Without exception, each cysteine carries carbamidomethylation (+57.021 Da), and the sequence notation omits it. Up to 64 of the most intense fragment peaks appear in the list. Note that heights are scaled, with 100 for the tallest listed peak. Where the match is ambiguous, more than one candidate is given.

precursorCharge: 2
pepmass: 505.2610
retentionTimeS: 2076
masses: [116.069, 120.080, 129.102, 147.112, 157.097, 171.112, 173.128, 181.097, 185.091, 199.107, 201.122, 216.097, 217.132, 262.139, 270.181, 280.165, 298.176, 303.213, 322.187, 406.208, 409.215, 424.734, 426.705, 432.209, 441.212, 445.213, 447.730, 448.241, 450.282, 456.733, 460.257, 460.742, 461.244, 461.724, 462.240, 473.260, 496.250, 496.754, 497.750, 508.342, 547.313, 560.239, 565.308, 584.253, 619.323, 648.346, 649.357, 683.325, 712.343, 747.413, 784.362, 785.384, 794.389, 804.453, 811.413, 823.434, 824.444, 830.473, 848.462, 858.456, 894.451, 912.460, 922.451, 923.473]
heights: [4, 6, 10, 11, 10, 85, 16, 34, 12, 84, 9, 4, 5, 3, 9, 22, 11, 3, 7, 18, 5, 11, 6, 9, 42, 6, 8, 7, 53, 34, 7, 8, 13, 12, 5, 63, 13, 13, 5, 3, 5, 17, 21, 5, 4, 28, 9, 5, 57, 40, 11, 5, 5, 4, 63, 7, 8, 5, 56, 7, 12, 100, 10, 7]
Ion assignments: 912.460 -> y7 | 171.112 -> a2 | 199.107 -> b2 | 473.260 -> prec-CH4SO++ | 811.413 -> y6 | 712.343 -> y5 | 848.462 -> y7-CH4SO | 450.282 -> y3 | 747.413 -> y6-CH4SO | 181.097 -> b2-H2O | 456.733 -> y7++ | 648.346 -> y5-CH4SO | 280.165 -> b3-H2O | 565.308 -> y4 | 406.208 -> y6++ | 560.239 -> b5 | 173.128 -> int TV-CO | 496.754 -> prec-H2O++ M+1 | 496.250 -> prec-H2O++ | 894.451 -> y7-H2O | 298.176 -> b3 | 424.734 -> y7-CH4SO++ | 147.112 -> y1 | 129.102 -> y1-H2O | 432.209 -> b7++ | 201.122 -> int TV | 270.181 -> a3 | 447.730 -> y7-H2O++ | 120.080 -> Imm-F | 445.213 -> b4 | 794.389 -> y6-NH3 | 303.213 -> y2
Hits:
#1 PTVM(+15.99)DFRK, 99%
PTMs: oxidation on M4 | Theoretical neutral mass: 1008.5063 Da | Mass error: +1.2 ppm | From protein: Apolipoprotein B-100 (APOB, P04114) | Location: 625-632

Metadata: The sample comes from Homo sapiens. Fragmentation | HCD.